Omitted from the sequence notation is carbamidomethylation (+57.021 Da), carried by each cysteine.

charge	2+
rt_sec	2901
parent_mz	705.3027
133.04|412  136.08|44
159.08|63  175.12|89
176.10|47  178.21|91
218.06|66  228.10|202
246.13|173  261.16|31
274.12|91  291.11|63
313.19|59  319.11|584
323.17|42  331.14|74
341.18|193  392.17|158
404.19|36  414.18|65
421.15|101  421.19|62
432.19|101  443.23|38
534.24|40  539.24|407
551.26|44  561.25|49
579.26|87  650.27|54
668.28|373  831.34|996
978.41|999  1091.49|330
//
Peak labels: y1 +R at 175.12 | y3 +GC at 392.17 | y4 +F at 539.24 | y5 +E at 668.28 | y6 +Y at 831.34 | y7 +F at 978.41 | y8 +L at 1091.49 | b2 +TG at 159.08 | b3 +C at 319.11 | b4 +L at 432.19 | b5 +F at 579.26 | y5-H2O at 650.27 | b4-H2O at 414.18 | b5-H2O at 561.25 | a3 at 291.11 | a4 at 404.19 | a5 at 551.26 | int(GC) at 218.06 | int(CL-CO) at 246.13 | int(LF) at 261.16 | int(CL) at 274.12 | int(GCL) at 331.14 | int(CLF) at 421.19 | imm C(cam) at 133.04 | imm Y at 136.08
Likeliest peptide: TGCLFYEFGCR
P(correct): 0.99
Mods: only the fixed ones
Calculated monoisotopic mass: 1408.5904 Da
Error: +0.3 ppm
Matched intensity: 87%
Protein: NADH ubiquinone oxidoreductase 20 kDa subunit (MSMEI_2206, I7G634)
Location: 224-234
Taxon: Mycolicibacterium smegmatis
Observed mass: 1408.591 Da
Residues whose order the peaks leave open: T1-G2, G9-C10

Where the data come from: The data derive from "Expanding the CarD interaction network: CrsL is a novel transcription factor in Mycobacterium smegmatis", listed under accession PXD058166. The sample material stems from Mycolicibacterium smegmatis. The sample: material: cells; genotype: wild type (untagged); time: stationary phase (24 h); medium: Middlebrook 7H9 with 0.2% glycerol and 0.05% Tween 80; extract: anti-FLAG immunoprecipitation eluate. Proteolysis was carried out with trypsin. Fragmentation was carried out by HCD, with Orbitrap Fusion Lumos as the instrument.